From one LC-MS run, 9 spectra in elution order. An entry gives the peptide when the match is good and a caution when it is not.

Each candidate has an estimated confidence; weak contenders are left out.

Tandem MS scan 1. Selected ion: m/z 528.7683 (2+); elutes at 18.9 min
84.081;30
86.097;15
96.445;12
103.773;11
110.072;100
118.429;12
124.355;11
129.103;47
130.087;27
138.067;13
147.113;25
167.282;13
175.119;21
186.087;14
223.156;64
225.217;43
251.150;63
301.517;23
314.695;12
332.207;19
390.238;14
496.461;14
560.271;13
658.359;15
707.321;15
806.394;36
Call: HLVSDDGSVK (75%); something else (25%)
Peak identities:
110.072 H immonium
223.156 a2
251.150 b2
129.103 y1-18
806.394 y8
84.081 K-17 immonium
130.087 y1-17
147.113 y1
332.207 b3-18
707.321 y7
86.097 L/I immonium
390.238 y4

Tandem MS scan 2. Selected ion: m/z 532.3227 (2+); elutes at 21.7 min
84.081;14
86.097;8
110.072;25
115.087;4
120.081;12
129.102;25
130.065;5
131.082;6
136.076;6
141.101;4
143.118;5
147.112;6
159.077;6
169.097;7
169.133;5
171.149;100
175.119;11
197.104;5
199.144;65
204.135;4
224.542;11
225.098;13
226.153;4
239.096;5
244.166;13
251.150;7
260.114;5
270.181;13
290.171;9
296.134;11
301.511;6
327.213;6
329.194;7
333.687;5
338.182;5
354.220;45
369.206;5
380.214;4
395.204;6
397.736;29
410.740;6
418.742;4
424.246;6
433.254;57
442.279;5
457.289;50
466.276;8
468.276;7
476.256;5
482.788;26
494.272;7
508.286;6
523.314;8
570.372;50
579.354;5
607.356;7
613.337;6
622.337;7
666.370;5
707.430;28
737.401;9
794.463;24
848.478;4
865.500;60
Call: unknown

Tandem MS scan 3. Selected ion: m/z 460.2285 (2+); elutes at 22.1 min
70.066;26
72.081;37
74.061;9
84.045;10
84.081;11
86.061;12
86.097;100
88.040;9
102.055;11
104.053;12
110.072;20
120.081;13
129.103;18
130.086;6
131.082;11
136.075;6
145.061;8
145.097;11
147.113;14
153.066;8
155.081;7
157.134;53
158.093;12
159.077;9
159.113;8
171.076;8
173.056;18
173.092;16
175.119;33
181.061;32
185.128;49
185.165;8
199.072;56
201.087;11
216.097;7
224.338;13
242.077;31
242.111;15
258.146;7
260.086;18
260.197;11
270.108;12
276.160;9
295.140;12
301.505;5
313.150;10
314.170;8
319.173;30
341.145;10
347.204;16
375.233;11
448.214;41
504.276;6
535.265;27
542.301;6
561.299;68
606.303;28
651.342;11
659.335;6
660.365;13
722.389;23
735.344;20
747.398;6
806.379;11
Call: DGSVLEGSR (95%)
Calculated monoisotopic mass: 918.4407 Da
Precursor error: +1.9 ppm
Explained intensity: 40%
Residues the ladder does not order: D1-G2, G7-S8
Peak identities:
86.097 L/I immonium
561.299 y5
448.214 y4
72.081 V immonium
175.119 y1
242.077 b3-18
319.173 y3
173.056 b2
260.086 b3
660.365 y6
158.093 y1-17
102.055 E immonium
341.145 b4-18
84.045 E-18 immonium
88.040 a1
145.061 a2
216.097 y4-17^2+
747.398 y7

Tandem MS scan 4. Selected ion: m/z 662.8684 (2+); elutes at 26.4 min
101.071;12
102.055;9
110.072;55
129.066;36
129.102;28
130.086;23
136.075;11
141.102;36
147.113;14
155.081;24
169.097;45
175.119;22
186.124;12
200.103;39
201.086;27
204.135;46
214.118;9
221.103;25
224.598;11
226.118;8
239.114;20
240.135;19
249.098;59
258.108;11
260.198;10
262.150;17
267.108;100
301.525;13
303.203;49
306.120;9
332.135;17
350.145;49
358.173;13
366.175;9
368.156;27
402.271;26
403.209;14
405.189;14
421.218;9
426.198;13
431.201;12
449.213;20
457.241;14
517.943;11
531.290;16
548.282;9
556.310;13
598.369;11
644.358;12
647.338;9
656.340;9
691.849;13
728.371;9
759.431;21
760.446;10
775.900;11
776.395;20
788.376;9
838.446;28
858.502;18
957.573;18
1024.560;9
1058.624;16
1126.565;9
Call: none found

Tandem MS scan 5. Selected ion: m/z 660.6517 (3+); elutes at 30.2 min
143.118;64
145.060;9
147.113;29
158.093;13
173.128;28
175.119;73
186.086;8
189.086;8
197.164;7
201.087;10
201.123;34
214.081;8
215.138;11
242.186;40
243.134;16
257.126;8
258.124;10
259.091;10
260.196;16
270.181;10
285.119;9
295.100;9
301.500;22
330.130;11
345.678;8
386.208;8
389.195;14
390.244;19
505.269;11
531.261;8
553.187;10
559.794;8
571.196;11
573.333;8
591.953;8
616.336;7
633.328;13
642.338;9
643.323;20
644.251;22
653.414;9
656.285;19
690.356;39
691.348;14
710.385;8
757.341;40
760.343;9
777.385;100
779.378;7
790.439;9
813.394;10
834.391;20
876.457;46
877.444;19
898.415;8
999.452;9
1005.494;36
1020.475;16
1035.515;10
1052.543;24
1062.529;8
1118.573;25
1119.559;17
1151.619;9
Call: none found

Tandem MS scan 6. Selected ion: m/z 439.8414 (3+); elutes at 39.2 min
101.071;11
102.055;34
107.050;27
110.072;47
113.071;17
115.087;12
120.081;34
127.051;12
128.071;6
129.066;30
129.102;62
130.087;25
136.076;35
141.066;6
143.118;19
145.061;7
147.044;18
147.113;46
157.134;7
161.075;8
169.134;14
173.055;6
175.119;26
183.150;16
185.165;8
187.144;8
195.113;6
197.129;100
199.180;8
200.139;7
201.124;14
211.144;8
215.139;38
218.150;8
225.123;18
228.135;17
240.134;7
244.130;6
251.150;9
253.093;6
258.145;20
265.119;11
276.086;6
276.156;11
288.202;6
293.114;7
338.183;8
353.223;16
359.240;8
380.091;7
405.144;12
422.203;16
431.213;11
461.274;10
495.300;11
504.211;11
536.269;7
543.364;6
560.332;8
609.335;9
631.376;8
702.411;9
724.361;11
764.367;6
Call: unidentified

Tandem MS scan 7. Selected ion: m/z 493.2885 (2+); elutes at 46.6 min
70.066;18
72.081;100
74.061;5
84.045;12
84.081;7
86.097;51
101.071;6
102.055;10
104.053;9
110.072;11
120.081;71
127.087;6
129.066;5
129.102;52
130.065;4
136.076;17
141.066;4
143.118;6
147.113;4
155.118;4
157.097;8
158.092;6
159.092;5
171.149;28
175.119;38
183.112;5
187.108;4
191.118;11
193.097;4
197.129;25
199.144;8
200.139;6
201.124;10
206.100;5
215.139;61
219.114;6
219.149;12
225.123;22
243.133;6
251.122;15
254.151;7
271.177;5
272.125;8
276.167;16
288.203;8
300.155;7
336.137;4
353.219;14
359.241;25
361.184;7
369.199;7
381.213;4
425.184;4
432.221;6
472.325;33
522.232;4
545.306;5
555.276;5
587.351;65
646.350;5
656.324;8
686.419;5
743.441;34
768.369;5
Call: ELGVDIALR (99%)
Calculated monoisotopic mass: 984.5604 Da
Precursor error: +2.1 ppm
Explained intensity: 57%
Residues the ladder does not order: E1-L2
Peak identities:
72.081 V immonium
587.351 y5
215.139 a2
129.102 internal GV-28
86.097 L/I immonium
175.119 y1
743.441 y7
472.325 y4
359.241 y3
225.123 b2-18
84.045 E-18 immonium
102.055 a1
272.125 internal GVD
157.097 internal GV
288.203 y2
300.155 b3
243.133 b2
158.092 y1-17
271.177 y2-17
686.419 y6
381.213 b4-18

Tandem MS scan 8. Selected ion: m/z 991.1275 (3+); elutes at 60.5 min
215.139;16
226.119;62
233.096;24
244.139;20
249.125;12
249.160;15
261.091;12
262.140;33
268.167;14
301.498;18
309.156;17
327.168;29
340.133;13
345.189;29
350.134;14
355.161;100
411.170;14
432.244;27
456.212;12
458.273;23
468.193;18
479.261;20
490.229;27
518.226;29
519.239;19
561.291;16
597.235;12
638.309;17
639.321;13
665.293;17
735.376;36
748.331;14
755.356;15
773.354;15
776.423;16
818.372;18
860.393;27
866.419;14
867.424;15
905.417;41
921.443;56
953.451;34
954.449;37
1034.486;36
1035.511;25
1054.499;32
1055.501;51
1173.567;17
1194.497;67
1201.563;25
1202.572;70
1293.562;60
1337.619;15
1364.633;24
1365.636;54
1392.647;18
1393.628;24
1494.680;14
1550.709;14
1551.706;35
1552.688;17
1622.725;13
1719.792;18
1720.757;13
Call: none found

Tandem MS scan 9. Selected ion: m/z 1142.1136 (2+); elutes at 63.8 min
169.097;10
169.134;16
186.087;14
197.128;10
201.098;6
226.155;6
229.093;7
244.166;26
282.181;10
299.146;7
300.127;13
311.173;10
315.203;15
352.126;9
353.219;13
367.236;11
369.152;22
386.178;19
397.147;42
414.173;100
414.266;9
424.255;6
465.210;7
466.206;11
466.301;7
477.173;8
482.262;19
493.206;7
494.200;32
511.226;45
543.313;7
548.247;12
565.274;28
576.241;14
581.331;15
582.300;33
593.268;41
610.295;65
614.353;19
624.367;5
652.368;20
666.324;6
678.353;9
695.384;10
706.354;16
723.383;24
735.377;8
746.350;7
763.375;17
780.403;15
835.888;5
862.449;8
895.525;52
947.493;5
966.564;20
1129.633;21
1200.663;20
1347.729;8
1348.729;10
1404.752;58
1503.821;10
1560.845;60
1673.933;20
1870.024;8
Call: unassigned

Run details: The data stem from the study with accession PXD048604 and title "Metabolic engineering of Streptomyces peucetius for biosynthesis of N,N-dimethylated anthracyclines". Sample: Streptomyces peucetius subsp. caesius. Proteins were cut into peptides with trypsin. Acquisition details: instrument Q Exactive HF, fragmentation HCD.